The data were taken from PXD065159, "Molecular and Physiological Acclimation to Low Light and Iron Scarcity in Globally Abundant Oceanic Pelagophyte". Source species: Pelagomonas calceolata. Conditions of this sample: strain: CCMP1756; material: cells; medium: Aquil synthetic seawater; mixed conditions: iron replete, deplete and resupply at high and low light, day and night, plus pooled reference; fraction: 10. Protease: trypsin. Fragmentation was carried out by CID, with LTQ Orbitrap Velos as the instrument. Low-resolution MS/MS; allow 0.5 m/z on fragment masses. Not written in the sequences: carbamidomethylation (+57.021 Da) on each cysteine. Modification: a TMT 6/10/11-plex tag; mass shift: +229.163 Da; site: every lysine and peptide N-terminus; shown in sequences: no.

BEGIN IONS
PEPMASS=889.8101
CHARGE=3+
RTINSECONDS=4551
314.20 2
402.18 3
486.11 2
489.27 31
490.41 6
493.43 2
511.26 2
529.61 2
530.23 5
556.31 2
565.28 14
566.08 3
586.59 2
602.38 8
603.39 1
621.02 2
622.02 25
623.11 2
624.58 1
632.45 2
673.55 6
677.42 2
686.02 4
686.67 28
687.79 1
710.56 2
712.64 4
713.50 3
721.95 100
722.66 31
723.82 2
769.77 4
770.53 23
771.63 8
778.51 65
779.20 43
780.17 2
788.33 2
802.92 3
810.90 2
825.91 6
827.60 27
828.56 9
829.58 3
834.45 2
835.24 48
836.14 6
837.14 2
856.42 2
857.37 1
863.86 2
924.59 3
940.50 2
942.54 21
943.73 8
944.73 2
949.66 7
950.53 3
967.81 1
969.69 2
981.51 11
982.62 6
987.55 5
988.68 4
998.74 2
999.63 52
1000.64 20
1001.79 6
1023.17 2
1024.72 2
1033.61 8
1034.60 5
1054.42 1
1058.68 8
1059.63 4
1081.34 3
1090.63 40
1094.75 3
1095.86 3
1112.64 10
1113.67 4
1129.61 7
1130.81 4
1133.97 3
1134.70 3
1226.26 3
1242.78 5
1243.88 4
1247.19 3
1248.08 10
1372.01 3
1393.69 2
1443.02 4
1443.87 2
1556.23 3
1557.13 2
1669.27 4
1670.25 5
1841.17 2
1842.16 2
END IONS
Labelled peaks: 402.18 y3, 489.27 y4, 490.41 y4 isotope, 565.28 b11^2+, 602.38 y5 or b4, 622.02 b12^2+, 673.55 y6, 677.42 b13-18^2+, 686.67 b13^2+, 721.95 b14^2+, 770.53 y7, 771.63 y7 isotope, 778.51 b15^2+, 827.60 y8, 828.56 y8 isotope, 835.24 b16^2+, 924.59 y9-18, 942.54 y9, 943.73 y9 isotope, 949.66 b19^2+, 981.51 y10-18, 987.55 b9, 999.63 y10, 1000.64 y10 isotope, 1058.68 b10, 1059.63 b10 isotope, 1112.64 y11, 1113.67 y11 isotope, 1129.61 b11, 1242.78 b12, 1243.88 b12 isotope, 1247.19 b25^2+
Ranking:
* DAADAGGSLAALEALIGDGPALSNLR, probability 99%
Formula: C111[13C]4H192N31[15N]O40; Bond coverage: 15 of 25; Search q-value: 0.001; Organism: Pelagomonas calceolata; Precursor neutral mass: 2666.408 Da